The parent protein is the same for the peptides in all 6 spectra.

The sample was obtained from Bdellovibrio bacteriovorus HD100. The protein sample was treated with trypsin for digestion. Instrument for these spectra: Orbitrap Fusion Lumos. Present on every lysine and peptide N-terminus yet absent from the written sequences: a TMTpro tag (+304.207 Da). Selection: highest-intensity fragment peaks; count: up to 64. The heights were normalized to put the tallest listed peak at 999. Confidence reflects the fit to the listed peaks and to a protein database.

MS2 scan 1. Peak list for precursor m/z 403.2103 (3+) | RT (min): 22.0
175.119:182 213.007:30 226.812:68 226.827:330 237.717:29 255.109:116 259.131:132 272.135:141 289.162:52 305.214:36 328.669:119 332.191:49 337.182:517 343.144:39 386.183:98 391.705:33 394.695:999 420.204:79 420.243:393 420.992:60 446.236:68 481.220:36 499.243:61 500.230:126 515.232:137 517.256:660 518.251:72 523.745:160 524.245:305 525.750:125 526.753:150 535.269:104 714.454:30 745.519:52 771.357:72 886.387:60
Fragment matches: 175.119 y1+ +R | 289.162 y2+ +N | 420.204 y3+ +M | 517.256 y4+ +P | 259.131 y4++ | 337.182 y5++ +R | 394.695 y6++ +D | 420.243 b1+ +D | 535.269 b2+ +D | 272.135 y2-NH3+ | 499.243 y4-H2O+ | 500.230 y4-NH3+ | 328.669 y5-NH3++ | 771.357 y6-NH3+ | 386.183 y6-NH3++ | 343.144 int. PMN | 305.214 tag ion
Likeliest peptide: DDRPMNR, 99%

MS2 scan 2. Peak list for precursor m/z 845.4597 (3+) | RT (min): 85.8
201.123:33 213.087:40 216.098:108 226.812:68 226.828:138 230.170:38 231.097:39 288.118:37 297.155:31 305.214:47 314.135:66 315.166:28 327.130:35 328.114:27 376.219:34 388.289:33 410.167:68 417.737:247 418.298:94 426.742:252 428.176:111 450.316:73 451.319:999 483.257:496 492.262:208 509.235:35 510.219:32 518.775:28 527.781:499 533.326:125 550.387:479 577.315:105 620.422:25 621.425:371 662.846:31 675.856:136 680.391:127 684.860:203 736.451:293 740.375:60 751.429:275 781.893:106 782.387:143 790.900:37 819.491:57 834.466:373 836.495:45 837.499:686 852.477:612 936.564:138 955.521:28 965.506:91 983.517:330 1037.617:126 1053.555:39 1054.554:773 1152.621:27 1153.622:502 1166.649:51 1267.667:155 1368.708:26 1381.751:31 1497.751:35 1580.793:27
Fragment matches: 451.319 y1+ +K | 550.387 y2+ +V | 621.425 y3+ +A | 736.451 y4+ +D | 837.499 y5+ +T | 936.564 y6+ +V | 1037.617 y7+ +T | 1166.649 y8+ +E | 1381.751 y10+ +NT | 418.298 b1+ +I | 533.326 b2+ +D | 680.391 b3+ +F | 751.429 b4+ +A | 852.477 b5+ +T | 983.517 b6+ +M | 1054.554 b7+ +A | 1153.622 b8+ +V | 1267.667 b9+ +N | 1368.708 b10+ +T | 1497.751 b11+ +E | 819.491 y5-H2O+ | 834.466 b5-H2O+ | 965.506 b6-H2O+ | 1580.793 b12-H2O+ | 955.521 a6+ | 201.123 int. TV | 213.087 int. TE-H2O | 216.098 int. NT | 231.097 int. TE | 288.118 int. TDA | 297.155 int. VNT-H2O | 315.166 int. VNT | 305.214 tag ion
Likeliest peptide: IDFATMAVNTETVTDAVK, 99%

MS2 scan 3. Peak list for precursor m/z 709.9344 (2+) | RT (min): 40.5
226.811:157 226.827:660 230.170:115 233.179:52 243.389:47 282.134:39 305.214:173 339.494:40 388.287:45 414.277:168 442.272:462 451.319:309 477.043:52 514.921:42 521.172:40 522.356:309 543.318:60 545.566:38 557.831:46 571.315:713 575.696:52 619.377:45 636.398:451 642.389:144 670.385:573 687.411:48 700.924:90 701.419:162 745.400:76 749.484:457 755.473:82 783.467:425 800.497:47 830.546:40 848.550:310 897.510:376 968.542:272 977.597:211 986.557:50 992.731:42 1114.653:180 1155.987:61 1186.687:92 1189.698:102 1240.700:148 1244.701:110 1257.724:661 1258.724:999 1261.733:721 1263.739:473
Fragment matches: 451.319 y1+ +K | 522.356 y2+ +A | 636.398 y3+ +N | 749.484 y4+ +L | 848.550 y5+ +V | 977.597 y6+ +E | 442.272 b1+ +H | 571.315 b2+ +E | 670.385 b3+ +V | 783.467 b4+ +L | 897.510 b5+ +N | 968.542 b6+ +A | 619.377 y3-NH3+ | 414.277 a1+ | 543.318 a2+ | 642.389 a3+ | 755.473 a4+ | 700.924 precursor-H2O++ | 701.419 precursor-NH3++ | 305.214 tag ion
Likeliest peptide: HEVLNAK, 99%

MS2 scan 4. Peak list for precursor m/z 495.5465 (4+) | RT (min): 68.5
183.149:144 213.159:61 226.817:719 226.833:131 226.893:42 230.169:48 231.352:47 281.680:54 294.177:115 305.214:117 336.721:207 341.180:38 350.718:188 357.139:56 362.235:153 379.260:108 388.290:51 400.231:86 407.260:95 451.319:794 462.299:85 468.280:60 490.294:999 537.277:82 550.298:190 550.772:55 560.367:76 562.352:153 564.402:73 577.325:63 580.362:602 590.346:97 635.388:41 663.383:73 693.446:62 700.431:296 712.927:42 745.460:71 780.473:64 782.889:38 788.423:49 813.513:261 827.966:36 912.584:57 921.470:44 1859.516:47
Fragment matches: 451.319 y1+ +K | 580.362 y2+ +E | 693.446 y3+ +I | 780.473 y4+ +S | 362.235 b1+ +G | 490.294 b2+ +Q | 700.431 b4+ +PI | 813.513 b5+ +L | 912.584 b6+ +V | 562.352 y2-H2O+ | 281.680 y2-H2O++ | 462.299 a2+ | 213.159 int. LV | 305.214 tag ion
Likeliest peptide: GQPILVGTESIEK, 99%

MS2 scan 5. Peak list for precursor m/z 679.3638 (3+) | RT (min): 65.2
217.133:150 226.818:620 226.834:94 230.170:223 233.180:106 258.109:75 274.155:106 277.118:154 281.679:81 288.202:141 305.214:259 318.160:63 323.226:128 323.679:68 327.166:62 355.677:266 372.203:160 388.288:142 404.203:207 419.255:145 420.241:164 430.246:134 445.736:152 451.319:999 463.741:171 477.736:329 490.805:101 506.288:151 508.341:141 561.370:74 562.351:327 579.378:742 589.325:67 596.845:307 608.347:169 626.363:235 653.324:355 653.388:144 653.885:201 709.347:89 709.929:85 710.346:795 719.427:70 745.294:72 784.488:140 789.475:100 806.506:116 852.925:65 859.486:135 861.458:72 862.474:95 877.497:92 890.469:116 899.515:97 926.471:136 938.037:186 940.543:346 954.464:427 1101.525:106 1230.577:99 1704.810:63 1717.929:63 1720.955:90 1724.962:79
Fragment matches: 451.319 y1+ +K | 579.378 y2+ +Q | 806.506 y4+ +QV | 419.255 b1+ +N | 506.288 b2+ +S | 653.324 b3+ +M[Oxidation] | 710.346 b4+ +G | 954.464 b6+ +PF | 1101.525 b7+ +F | 1230.577 b8+ +E | 561.370 y2-H2O+ | 562.351 y2-NH3+ | 281.679 y2-NH3++ | 789.475 y4-NH3+ | 589.325 b3-CH4SO+ | 890.469 b6-CH4SO+ | 926.471 a6+ | 305.214 tag ion
Likeliest peptide: NSM[Oxidation]GPFFEQVQK, 99%

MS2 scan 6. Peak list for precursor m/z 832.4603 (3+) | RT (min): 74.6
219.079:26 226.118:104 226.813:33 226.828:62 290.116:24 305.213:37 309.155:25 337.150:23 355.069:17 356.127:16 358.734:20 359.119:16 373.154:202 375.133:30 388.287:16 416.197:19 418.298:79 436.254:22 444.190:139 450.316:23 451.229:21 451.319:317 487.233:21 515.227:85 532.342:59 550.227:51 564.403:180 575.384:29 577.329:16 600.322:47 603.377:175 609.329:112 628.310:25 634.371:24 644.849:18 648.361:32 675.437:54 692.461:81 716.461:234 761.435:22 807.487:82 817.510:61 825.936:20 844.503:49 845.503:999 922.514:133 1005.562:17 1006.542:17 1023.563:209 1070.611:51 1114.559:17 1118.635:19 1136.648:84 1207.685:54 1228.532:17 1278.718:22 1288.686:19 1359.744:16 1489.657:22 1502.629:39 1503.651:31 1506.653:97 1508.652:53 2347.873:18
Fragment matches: 451.319 y1+ +K | 564.403 y2+ +L | 692.461 y3+ +Q | 807.487 y4+ +D | 922.514 y5+ +D | 1023.563 y6+ +T | 1136.648 y7+ +L | 1207.685 y8+ +A | 1278.718 y9+ +A | 825.936 y12++ +PQM[Oxidation] | 418.298 b1+ +I | 532.342 b2+ +N | 603.377 b3+ +A | 716.461 b4+ +L | 845.503 b5+ +E | 1070.611 b7+ +PQ | 1288.686 b9+ +M[Oxidation]A | 675.437 y3-NH3+ | 1006.542 y6-NH3+ | 1118.635 y7-H2O+ | 575.384 a3+ | 817.510 a5+ | 219.079 int. M[Oxidation]A | 226.118 int. PQ | 290.116 int. M[Oxidation]AA | 359.119 int. DDQ | 373.154 int. PQM[Oxidation] | 444.190 int. PQM[Oxidation]A | 515.227 int. PQM[Oxidation]AA | 628.310 int. PQM[Oxidation]AAL | 305.213 tag ion
Likeliest peptide: INALEPQM[Oxidation]AALTDDQLK, 99%

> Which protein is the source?
Protein translocase subunit SecA (secA, Q6MR29).

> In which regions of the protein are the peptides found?
INALEPQMAALTDDQLK (28-44), GQPILVGTESIEK (431-443), HEVLNAK (458-464), IDFATMAVNTETVTDAVK (705-722), NSMGPFFEQVQK (734-745), DDRPMNR (869-875).

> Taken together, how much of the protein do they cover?
Sequence coverage is 8% (74 of 889 residues).